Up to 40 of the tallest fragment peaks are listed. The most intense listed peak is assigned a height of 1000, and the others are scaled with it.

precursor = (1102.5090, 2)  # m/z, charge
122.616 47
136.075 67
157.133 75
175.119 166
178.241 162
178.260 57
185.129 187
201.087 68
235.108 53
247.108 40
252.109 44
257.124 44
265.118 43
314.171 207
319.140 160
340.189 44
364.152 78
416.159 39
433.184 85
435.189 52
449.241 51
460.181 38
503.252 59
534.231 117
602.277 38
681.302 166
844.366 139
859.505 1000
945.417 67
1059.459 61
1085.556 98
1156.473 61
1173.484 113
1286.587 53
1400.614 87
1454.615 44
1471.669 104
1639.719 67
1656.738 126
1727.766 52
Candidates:
- LAEYAGGAANLNNTYFTNHY - firm, 99%
Chemical formula: C99H138N26O32 | Theoretical neutral mass: 2202.9970 Da | Precursor error: +2.9 ppm | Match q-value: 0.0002 | Precursor neutral mass: 2203.003 Da | Stretches of unproven order: L1-A2, G6-A8, H19-Y20
Assigned peaks: 314.171 = b3 | 185.129 = b2 | 681.302 = y5 | 319.140 = y2 | 844.366 = y6 | 1656.738 = y15 | 534.231 = y4 | 1173.484 = y9 | 1471.669 = y12 | 1400.614 = y11 | 433.184 = y3 | 364.152 = int(AEY) | 157.133 = a2 | 201.087 = int(AE) | 945.417 = y7 | 1639.719 = y15-NH3 | 136.075 = imm. Y | 1156.473 = y9-NH3 | 1059.459 = y8 | 235.108 = int(YA) | 1286.587 = y10 | 435.189 = int(AEYA) | 1727.766 = y16 | 257.124 = int(AAN) | 252.109 = int(NH) | 1454.615 = y12-NH3 | 265.118 = int(TY) | 247.108 = int(TY-H2O) | 416.159 = y3-NH3

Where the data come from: The sample was prepared from Moorella thermoacetica ATCC 39073. Experimental condition: strain: ATCC 39073. Proteolysis was carried out with trypsin. The measurements used Orbitrap Fusion Lumos as the mass spectrometer and HCD for fragmentation.